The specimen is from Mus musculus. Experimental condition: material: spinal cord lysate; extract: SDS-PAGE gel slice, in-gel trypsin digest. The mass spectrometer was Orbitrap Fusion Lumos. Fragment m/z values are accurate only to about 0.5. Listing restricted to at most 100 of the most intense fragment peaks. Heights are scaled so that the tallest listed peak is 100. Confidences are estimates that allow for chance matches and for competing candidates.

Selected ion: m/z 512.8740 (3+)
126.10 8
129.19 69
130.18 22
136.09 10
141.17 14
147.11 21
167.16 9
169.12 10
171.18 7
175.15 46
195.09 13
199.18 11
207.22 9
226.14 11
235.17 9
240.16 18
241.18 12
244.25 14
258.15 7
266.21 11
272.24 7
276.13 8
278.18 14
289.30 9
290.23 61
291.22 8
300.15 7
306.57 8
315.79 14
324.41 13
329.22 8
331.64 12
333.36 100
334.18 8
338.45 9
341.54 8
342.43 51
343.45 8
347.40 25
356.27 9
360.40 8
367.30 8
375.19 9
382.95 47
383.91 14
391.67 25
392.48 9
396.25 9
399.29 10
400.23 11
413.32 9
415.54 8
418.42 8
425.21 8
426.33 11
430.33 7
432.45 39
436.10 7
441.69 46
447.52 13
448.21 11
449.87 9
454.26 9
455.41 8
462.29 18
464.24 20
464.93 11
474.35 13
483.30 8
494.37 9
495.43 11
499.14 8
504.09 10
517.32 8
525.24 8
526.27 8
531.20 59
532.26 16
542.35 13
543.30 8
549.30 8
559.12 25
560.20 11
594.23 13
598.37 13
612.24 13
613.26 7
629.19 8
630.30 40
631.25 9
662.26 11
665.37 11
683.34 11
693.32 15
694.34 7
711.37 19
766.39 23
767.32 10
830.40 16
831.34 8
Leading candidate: EKRES(ph)VVS(ph)GDDR
Confidence: 0.99
Other candidates: none found
Monoisotopic mass: 1535.6018 Da
Precursor mass error: -1.1 ppm
Explained intensity: 16%
Source protein: Microtubule-associated protein 1B (Map1b, P14873)
Residues: 985-996
Taxon: Mus musculus
Neutral mass: 1535.600 Da
Residues the ladder does not order: E1-K2, R3-V7, G9-D10
Ions assigned: [(175.15, "y1 +R"), (290.23, "y2 +D"), (462.29, "y4 +GD"), (629.19, "y5 +S(ph)"), (258.15, "b2 +EK"), (531.20, "y5-H3PO4"), (240.16, "b2-H2O"), (396.25, "b3-H2O or b6-H2O^2"), (612.24, "y5-NH3 or b5-H3PO4"), (532.26, "y5-H3PO4+i")]